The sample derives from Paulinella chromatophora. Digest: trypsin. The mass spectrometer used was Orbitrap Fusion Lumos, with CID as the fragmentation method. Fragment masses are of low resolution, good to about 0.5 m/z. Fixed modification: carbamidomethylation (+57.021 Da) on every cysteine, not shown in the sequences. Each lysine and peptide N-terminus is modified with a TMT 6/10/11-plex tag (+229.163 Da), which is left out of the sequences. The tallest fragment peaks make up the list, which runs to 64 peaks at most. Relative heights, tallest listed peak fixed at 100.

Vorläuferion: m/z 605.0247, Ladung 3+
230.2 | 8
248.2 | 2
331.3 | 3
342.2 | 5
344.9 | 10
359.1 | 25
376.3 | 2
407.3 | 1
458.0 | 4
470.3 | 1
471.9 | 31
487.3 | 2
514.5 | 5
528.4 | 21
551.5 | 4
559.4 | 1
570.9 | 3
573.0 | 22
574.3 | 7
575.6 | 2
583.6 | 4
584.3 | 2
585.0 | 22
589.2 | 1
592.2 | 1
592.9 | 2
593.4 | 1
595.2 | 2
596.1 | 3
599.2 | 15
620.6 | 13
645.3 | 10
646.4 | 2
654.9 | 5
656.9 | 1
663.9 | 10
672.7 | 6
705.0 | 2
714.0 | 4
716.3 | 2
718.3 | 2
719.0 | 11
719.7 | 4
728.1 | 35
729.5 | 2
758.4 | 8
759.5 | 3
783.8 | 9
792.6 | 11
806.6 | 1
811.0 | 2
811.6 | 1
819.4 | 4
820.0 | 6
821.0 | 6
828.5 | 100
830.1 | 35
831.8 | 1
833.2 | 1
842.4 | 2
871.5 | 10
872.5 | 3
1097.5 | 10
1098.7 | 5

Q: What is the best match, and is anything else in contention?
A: EKPELLASQPSR
Conf.: confident
Close rivals: none

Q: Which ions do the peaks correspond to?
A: 331.3 = a(1)+ | 342.2 = y(3)-NH3+ | 471.9 = b(4)++ | 487.3 = y(4)+ | 528.4 = b(5)++ | 574.3 = y(5)+ | 585.0 = b(6)++ | 599.2 = precursor-H2O+++ | 620.6 = b(7)++ | 645.3 = y(6)+ | 646.4 = y(6)+ M+1 | 654.9 = b(8)-H2O++ | 663.9 = b(8)++ | 719.0 = b(9)-H2O++ or y(11)-H2O++ | 728.1 = y(11)++ or b(9)++ | 758.4 = y(7)+ | 759.5 = y(7)+ M+1 | 820.0 = b(11)++ | 871.5 = y(8)+ | 872.5 = y(8)+ M+1 | 1097.5 = y(10)+ | 1098.7 = y(10)+ M+1

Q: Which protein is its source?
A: signal-recognition-particle GTPase (ffh, B1X3Q8), residues 386 to 397.